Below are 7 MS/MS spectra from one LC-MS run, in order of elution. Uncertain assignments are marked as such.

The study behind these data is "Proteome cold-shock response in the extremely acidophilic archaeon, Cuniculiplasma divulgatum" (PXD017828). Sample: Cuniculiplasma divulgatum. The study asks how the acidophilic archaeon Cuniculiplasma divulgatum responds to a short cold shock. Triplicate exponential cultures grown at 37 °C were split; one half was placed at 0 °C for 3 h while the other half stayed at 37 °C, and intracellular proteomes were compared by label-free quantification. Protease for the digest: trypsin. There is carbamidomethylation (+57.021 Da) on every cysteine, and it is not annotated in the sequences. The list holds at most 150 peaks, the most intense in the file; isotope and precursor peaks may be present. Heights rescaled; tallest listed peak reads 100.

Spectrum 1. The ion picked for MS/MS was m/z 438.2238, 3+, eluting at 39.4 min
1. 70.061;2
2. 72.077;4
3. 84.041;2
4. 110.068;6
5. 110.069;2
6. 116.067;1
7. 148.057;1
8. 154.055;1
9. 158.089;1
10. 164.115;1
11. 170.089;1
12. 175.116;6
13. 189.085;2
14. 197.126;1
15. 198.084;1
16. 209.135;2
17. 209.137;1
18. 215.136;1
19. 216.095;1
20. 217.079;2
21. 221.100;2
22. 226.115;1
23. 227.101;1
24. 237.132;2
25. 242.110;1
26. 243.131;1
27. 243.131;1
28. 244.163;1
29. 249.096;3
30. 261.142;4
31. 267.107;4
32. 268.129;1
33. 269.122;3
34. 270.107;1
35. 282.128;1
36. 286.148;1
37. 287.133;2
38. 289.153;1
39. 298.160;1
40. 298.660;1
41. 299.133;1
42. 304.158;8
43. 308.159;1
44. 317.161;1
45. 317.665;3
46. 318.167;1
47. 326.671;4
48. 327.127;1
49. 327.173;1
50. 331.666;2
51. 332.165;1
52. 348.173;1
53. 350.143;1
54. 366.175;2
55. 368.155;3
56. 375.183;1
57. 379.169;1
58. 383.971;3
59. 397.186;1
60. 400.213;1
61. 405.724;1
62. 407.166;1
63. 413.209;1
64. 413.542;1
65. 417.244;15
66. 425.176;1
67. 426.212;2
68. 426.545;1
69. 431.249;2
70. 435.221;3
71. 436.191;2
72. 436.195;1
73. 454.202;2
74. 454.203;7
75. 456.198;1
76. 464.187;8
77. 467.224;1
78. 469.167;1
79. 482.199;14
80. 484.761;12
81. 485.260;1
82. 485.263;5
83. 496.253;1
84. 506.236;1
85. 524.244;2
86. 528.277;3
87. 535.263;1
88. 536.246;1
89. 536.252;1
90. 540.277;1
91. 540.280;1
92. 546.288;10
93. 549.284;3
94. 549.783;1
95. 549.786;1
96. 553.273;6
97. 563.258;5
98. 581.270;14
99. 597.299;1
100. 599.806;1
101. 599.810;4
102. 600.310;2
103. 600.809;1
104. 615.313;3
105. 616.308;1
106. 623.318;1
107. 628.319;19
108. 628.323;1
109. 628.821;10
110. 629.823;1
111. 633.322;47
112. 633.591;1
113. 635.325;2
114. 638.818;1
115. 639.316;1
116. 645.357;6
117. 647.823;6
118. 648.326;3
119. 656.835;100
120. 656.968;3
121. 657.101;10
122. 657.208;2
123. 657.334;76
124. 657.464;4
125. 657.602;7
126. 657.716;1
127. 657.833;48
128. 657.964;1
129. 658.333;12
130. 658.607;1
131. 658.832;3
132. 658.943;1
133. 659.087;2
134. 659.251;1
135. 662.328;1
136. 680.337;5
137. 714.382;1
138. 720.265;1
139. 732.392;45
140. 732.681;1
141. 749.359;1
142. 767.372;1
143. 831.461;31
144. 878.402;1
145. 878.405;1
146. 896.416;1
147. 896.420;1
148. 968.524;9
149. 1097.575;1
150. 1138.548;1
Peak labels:
175.116 → y1 +R
304.158 → y2 +E
417.244 → y3 +I
546.288 → y4 +E
633.322 → y5 +S
317.161 → y5++
732.392 → y6 +V
831.461 → y7 +V
968.524 → y8 +H
484.761 → y8++
1097.575 → y9 +E
549.284 → y9++
599.810 → y10++ +T
628.319 → y11++ +G
216.095 → b3 +GGT
482.199 → b5 +EH
581.270 → b6 +V
680.337 → b7 +V
767.372 → b8 +S
896.416 → b9 +E
1138.548 → b11 +IE
158.089 → y1-NH3
286.148 → y2-H2O
287.133 → y2-NH3
400.213 → y3-NH3
528.277 → y4-H2O
615.313 → y5-H2O
308.159 → y5-H2O++
714.382 → y6-H2O
540.277 → y9-H2O++
198.084 → b3-H2O
327.127 → b4-H2O
464.187 → b5-H2O
563.258 → b6-H2O
282.128 → b6-H2O++
662.328 → b7-H2O
331.666 → b7-H2O++
749.359 → b8-H2O
375.183 → b8-H2O++
878.402 → b9-H2O
496.253 → b10-H2O++
454.203 → a5
553.273 → a6
267.107 → internal EH
366.175 → internal EHV
368.155 → internal TEH
425.176 → internal GTEH
467.224 → internal TEHV
110.069 → imm(H)
332.165 → b7-H2O++ isotope
485.260 → y8++ isotope
485.263 → y8++ isotope
549.783 → y9++ isotope
549.786 → y9++ isotope
600.310 → y10++ isotope
600.809 → y10++ 2nd isotope
628.821 → y11++ isotope
Ranking:
1. GGTEHVVSEIER [0.99]

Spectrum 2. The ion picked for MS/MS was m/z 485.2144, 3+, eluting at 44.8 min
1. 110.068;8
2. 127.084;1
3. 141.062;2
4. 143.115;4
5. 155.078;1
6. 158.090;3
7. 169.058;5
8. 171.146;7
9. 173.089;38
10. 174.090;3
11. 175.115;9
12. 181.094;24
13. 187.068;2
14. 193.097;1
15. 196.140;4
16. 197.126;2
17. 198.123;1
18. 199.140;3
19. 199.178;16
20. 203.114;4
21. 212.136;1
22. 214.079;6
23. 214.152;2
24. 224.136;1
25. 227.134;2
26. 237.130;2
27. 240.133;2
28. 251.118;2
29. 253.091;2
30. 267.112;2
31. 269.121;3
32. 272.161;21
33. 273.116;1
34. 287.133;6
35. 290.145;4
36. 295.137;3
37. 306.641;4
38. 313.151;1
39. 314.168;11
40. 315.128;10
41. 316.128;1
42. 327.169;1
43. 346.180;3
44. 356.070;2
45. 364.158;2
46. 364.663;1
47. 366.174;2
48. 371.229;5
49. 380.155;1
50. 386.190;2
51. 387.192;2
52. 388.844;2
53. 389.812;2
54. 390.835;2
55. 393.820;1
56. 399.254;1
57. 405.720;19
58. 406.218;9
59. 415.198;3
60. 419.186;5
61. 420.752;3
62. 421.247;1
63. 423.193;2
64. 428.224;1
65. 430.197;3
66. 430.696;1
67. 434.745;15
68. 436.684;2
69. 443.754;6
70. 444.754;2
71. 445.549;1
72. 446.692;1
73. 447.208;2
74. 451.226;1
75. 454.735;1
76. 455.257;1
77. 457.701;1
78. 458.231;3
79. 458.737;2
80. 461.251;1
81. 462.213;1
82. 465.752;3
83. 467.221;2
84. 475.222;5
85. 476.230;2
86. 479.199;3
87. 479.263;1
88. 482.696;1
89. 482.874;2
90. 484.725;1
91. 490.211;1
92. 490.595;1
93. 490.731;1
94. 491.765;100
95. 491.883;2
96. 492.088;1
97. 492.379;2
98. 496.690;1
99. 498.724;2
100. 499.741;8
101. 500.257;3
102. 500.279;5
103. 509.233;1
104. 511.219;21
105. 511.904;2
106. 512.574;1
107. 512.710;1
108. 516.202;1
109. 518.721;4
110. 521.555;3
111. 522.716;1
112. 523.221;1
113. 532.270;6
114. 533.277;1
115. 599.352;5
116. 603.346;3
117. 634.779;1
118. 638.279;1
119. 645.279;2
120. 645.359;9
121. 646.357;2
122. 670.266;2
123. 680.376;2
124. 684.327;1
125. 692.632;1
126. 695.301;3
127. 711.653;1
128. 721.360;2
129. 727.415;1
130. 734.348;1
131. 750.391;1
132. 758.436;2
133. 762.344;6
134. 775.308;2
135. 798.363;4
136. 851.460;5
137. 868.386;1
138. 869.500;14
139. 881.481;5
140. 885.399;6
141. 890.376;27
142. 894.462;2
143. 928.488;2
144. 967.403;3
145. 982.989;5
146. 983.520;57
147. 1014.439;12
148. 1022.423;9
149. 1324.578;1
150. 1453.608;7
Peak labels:
175.115 → y1 +R
346.180 → y3 +GN
475.222 → y4 +E
306.641 → y5++ +H
364.158 → y6++ +D
890.376 → y7 +Y
511.219 → y8++ +M
1324.578 → y11 +GVF
187.068 → b2 +EG
158.090 → y1-NH3
436.684 → y7-H2O++
169.058 → b2-H2O
415.198 → b4-H2O
479.199 → precursor-H2O+++
1453.608 → precursor
110.068 → imm(H)
364.663 → y6++ isotope
476.230 → y4 isotope
Ranking:
1. EGVFMYDHEGNR [0.90]

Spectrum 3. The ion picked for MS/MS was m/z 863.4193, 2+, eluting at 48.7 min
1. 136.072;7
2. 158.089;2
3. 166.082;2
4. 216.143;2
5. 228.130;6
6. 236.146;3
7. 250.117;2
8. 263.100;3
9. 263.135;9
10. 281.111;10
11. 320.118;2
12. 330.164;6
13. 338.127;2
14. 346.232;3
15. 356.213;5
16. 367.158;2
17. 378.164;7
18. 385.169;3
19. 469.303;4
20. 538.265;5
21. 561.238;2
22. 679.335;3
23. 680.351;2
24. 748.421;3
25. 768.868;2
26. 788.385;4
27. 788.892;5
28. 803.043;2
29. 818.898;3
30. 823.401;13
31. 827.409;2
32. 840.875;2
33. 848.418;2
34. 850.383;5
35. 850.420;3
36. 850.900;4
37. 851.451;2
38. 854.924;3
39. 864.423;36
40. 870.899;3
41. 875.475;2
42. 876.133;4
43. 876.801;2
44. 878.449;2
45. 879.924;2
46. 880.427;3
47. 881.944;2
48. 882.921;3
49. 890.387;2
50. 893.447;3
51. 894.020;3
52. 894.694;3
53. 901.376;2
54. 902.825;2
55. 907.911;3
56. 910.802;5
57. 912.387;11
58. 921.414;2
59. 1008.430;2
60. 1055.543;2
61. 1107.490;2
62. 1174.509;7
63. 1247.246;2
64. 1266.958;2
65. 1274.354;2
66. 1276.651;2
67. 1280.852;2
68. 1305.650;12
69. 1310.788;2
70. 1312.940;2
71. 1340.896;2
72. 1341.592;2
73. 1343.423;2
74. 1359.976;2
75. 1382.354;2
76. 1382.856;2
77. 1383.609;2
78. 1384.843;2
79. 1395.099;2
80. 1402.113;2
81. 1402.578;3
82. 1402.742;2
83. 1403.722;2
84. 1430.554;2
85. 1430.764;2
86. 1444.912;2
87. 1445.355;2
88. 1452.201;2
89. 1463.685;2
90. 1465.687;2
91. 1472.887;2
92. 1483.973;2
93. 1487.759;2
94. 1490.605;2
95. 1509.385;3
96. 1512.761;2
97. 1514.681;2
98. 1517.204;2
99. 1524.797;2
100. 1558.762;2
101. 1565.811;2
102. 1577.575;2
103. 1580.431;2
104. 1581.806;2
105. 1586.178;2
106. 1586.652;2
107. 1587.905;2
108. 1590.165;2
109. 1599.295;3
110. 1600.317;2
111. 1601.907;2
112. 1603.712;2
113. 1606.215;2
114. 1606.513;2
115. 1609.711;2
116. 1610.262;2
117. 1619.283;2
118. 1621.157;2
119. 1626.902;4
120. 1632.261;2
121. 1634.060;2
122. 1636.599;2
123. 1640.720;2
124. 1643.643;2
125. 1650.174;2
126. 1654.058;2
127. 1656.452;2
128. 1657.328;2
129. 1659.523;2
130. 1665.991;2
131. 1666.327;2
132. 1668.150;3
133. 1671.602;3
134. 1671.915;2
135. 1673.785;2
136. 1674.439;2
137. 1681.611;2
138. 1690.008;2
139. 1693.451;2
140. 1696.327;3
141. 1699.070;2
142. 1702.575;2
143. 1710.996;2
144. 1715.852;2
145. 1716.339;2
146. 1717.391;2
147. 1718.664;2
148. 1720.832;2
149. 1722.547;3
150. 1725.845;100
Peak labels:
679.335 → y7
1305.650 → y13
1463.685 → y15 +GT
263.135 → b2 +VY
1609.711 → y16-NH3
854.924 → precursor-NH3++
Ranking:
1. VYGTPSEEAIGPYAGSK [0.60]

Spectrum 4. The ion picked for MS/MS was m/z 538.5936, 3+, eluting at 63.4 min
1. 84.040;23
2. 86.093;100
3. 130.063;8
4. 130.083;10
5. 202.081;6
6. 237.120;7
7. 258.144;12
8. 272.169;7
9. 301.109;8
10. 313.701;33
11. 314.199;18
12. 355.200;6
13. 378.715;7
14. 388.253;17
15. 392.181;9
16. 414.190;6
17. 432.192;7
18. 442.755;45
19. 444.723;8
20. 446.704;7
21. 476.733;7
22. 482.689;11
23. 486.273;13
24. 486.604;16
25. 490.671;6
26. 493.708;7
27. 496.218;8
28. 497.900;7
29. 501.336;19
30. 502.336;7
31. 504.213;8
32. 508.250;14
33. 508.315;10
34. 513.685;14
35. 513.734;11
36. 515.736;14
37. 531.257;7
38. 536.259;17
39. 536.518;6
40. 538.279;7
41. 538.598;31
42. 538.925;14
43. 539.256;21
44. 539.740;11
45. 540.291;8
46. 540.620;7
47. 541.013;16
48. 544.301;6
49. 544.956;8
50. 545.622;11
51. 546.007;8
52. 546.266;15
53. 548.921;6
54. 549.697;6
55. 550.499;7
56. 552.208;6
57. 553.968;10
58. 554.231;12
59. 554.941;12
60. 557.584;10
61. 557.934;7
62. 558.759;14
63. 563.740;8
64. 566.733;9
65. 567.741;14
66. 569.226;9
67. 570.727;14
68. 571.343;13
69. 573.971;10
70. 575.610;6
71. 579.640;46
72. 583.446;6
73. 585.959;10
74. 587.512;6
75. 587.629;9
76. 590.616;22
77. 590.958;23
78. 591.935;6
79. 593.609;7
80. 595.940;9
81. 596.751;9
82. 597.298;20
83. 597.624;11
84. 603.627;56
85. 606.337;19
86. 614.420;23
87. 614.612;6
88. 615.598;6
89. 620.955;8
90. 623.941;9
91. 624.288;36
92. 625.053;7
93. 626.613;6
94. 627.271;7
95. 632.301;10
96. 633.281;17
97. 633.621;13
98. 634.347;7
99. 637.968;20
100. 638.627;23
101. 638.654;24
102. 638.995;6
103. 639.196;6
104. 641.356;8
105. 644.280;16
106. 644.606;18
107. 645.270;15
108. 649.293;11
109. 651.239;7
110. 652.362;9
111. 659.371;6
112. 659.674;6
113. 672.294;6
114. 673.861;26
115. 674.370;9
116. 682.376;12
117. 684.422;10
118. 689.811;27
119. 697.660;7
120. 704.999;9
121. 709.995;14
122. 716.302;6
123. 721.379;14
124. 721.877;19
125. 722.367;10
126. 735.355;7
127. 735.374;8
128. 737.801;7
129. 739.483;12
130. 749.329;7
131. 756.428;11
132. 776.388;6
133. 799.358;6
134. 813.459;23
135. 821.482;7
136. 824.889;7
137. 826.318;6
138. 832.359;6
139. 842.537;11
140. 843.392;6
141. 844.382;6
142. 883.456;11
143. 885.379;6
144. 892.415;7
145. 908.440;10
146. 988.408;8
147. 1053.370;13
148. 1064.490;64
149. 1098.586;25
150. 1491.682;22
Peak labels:
272.169 → y2 +PR
571.343 → y4 +IW
684.422 → y5 +L
821.482 → y6 +H
1098.586 → y9 +GGY
606.337 → y10++ +L
721.379 → y12++ +DD
538.598 → precursor+++
721.877 → y12++ isotope
Ranking:
1. GDDDLGGYHLIWPR [0.90]

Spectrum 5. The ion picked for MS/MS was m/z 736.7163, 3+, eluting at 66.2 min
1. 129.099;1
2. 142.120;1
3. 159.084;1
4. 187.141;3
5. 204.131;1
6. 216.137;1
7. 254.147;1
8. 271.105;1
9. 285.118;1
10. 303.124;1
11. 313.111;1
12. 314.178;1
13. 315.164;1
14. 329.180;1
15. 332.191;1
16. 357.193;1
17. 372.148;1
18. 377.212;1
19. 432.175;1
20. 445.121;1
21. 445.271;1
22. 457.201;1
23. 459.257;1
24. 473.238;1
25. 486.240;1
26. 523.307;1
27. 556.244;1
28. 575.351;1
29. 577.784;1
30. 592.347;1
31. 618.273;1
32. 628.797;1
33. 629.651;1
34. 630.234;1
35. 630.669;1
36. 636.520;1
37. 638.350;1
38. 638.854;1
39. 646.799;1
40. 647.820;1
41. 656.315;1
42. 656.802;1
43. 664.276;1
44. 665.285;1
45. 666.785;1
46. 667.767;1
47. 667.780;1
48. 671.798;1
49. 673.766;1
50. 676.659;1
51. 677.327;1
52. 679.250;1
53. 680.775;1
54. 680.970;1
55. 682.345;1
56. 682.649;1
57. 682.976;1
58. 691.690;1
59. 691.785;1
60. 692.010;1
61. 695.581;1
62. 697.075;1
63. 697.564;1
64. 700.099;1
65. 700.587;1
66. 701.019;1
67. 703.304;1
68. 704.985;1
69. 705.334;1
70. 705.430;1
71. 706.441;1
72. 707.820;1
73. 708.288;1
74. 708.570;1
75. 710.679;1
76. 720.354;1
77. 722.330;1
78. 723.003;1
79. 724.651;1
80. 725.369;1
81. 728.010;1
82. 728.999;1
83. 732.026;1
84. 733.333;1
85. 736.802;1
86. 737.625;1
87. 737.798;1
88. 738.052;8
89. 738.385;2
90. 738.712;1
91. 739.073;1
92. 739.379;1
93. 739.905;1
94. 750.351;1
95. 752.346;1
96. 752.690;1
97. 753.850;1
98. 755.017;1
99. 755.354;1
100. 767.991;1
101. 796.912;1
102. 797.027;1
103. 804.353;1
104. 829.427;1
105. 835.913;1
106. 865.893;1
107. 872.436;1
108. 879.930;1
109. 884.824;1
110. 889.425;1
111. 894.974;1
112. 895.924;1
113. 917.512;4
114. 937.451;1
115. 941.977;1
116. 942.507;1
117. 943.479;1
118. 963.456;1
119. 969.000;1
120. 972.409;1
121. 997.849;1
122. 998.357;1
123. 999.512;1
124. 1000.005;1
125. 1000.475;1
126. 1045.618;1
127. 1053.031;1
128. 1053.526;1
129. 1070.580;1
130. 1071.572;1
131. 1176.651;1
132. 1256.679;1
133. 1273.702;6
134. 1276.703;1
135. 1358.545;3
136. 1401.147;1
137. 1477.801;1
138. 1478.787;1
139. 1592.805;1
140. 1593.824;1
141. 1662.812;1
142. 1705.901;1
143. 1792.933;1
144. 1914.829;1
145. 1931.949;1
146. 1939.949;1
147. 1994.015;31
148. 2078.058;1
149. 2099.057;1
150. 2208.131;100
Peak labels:
332.191 → y3 +QGK
592.347 → y5 +FI
705.430 → y6 +L
917.512 → y8 +PD
459.257 → y8++
523.307 → y9++ +K
1176.651 → y10 +M
1273.702 → y11 +P
1477.801 → y13 +GF
1592.805 → y14 +D
796.912 → y14++
1705.901 → y15 +I
1792.933 → y16 +S
969.000 → y18++ +GS
1994.015 → y19 +G
329.180 → b4
315.164 → y3-NH3
1256.679 → y11-NH3
2208.131 → precursor
473.238 → internal PDLF
Ranking:
1. ITGGSSIDGFPMKPDLFIQGK [0.90]

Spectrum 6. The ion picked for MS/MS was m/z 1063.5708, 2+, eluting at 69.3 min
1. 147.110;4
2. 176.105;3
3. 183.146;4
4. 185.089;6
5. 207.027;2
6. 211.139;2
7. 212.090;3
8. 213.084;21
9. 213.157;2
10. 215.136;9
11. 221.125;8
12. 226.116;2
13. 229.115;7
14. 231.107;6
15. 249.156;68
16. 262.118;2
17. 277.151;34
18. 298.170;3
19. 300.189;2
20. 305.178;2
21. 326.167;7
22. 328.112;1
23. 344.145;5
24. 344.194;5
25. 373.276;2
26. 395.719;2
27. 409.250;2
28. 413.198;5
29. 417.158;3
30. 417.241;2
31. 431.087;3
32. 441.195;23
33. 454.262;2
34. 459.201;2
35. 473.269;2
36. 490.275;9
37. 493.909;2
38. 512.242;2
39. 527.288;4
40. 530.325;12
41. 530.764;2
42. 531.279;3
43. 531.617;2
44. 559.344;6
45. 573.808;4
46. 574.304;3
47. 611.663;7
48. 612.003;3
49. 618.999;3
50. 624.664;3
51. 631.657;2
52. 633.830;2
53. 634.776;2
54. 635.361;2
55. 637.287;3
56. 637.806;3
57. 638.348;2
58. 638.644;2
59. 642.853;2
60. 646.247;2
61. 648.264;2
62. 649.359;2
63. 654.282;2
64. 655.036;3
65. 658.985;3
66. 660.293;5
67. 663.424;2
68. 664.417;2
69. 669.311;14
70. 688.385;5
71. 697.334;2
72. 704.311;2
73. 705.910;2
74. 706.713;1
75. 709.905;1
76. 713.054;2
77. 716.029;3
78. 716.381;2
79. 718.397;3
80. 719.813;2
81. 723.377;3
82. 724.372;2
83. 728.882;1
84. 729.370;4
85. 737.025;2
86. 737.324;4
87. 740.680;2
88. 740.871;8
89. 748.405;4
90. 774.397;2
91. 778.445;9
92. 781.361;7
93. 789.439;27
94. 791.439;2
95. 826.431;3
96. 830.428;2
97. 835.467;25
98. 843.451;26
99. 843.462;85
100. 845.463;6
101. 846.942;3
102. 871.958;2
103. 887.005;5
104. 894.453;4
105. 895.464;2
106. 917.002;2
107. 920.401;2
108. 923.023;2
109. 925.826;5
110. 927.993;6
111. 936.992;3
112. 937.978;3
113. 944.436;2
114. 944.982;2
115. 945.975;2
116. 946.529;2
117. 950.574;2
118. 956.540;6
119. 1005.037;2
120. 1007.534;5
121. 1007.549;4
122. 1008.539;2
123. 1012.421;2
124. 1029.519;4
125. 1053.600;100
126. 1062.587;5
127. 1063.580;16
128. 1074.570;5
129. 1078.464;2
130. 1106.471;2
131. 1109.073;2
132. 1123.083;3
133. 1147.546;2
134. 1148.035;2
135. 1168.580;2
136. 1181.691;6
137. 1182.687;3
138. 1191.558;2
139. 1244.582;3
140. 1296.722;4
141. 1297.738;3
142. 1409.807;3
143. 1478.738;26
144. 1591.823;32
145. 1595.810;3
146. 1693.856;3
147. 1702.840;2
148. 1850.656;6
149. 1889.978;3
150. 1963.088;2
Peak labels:
417.241 → y3 +LER
530.325 → y4 +I
843.462 → y7 +PTD
956.540 → y8 +I
1053.600 → y9 +P
1181.691 → y10 +K
1296.722 → y11 +D
1409.807 → y12 +L
1963.088 → y17
277.151 → b2 +YL
830.428 → b7
729.370 → y6-NH3
826.431 → y7-NH3
917.002 → y16-NH3++
633.830 → b11-NH3++
846.942 → b15-NH3++
249.156 → a2
1063.580 → precursor++
344.145 → internal DID
669.311 → internal PDIDLD
1182.687 → y10 isotope
Ranking:
1. YLPDIDLDKPIPTDILER [0.99]

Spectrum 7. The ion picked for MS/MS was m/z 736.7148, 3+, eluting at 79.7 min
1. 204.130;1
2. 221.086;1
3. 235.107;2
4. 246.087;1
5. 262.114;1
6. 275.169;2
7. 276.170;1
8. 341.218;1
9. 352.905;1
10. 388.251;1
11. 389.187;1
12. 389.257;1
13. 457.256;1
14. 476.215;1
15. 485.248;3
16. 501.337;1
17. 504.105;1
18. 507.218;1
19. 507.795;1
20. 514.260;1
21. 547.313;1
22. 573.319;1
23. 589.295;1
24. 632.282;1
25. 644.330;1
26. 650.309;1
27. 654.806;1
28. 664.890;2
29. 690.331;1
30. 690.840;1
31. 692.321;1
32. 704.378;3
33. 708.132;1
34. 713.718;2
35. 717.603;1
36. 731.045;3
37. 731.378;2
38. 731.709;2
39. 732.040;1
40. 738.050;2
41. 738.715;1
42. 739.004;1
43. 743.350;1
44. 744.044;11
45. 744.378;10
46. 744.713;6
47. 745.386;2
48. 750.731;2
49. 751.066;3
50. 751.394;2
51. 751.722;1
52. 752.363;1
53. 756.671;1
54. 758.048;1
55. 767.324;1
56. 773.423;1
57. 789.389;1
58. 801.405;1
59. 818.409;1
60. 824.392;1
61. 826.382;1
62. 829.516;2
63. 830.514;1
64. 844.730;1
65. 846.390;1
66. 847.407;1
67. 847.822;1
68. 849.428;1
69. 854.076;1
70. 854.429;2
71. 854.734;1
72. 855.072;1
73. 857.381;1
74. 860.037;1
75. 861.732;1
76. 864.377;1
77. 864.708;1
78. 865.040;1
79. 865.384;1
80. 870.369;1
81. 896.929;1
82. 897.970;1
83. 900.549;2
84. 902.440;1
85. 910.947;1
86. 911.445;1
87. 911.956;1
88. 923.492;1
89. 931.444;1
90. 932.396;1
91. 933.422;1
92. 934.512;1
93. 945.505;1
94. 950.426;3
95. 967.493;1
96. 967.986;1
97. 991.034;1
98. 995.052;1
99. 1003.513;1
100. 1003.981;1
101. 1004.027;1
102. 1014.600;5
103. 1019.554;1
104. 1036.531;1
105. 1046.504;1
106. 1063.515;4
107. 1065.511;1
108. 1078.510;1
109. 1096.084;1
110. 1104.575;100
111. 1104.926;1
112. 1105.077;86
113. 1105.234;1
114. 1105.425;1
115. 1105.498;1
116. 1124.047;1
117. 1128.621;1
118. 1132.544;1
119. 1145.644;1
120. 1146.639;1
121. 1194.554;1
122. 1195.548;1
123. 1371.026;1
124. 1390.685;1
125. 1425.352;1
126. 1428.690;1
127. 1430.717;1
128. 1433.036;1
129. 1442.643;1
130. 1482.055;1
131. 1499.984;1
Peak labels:
275.169 → y3 +AGK
388.251 → y4 +I
501.337 → y5 +L
829.516 → y8 +TNI
900.549 → y9 +A
1014.600 → y10 +N
507.795 → y10++
1145.644 → y11 +M
573.319 → y11++
507.218 → b5
950.426 → b10
1063.515 → b11 +I
1194.554 → b12 +M
1128.621 → y11-NH3
932.396 → b10-H2O
731.045 → precursor-NH3+++
1104.575 → precursor++
276.170 → y3 isotope
389.257 → y4 isotope
731.378 → precursor-NH3+++ isotope
731.709 → precursor-NH3+++ 2nd isotope
732.040 → precursor-NH3+++ 3rd isotope
830.514 → y8 isotope
1105.077 → precursor++ isotope
1146.639 → y11 isotope
1195.548 → b12 isotope
Ranking:
1. YGTGQSALDGIMNATNILIAGK [0.90]